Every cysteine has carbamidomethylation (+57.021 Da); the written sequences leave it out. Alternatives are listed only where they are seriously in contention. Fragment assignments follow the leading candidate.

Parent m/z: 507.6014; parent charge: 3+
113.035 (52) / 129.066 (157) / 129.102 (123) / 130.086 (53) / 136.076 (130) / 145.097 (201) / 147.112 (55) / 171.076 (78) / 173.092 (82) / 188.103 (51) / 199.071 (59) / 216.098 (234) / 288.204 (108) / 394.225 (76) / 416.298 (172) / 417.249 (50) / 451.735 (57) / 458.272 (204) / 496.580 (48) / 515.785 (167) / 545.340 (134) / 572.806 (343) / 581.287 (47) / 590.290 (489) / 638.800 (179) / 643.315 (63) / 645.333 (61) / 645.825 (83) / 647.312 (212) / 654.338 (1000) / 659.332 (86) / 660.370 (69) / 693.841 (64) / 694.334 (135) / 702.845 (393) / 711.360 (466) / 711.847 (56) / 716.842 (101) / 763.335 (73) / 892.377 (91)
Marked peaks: 147.112 is y(1) +K; 173.092 is b(2) +TA; 129.102 is y(1)-18; 130.086 is y(1)-17; 145.097 is a(2)
Possible identities:
  TATTSDKNLQNSLK (confidence 60%)
  other (confidence 40%)
Measured neutral mass: 1519.782 Da

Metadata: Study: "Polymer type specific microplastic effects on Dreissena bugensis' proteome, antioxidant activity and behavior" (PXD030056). Origin (species): Dreissena rostriformis bugensis. The sample: material: digestive gland. Protein digestion was performed with trypsin. Recorded on Q Exactive HF-X.